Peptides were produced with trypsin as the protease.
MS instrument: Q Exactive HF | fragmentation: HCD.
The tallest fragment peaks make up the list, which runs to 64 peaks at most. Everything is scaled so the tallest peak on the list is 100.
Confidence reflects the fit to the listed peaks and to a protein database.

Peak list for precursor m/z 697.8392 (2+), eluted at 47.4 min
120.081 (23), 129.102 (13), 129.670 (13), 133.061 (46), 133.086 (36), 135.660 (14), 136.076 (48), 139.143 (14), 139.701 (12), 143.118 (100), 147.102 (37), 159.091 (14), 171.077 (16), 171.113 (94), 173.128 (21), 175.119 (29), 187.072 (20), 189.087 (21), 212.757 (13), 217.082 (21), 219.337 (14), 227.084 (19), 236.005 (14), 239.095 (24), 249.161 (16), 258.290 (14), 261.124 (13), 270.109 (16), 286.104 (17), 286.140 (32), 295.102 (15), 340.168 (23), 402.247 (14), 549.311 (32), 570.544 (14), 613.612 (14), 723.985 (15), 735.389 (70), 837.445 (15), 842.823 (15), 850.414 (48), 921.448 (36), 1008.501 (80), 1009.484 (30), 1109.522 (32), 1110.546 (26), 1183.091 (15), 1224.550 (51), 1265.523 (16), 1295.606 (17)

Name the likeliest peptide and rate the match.
VADTSADWFNIR, 99%

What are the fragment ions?
a2: 143.118
b2: 171.113
y8: 1008.501
y5: 735.389
y10: 1224.550
y6: 850.414
y7: 921.448
y4: 549.311
b3: 286.140
y9: 1109.522
y1: 175.119
immonium F: 120.081
internal TS: 189.087
internal DT: 217.082
internal AD: 187.072
y11: 1295.606
internal TS-H2O: 171.077
y3: 402.247
immonium W: 159.091

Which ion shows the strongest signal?
m/z: 143.118 | Ion: a2 | Description: the first 2 residues (VA), charge 1+, minus CO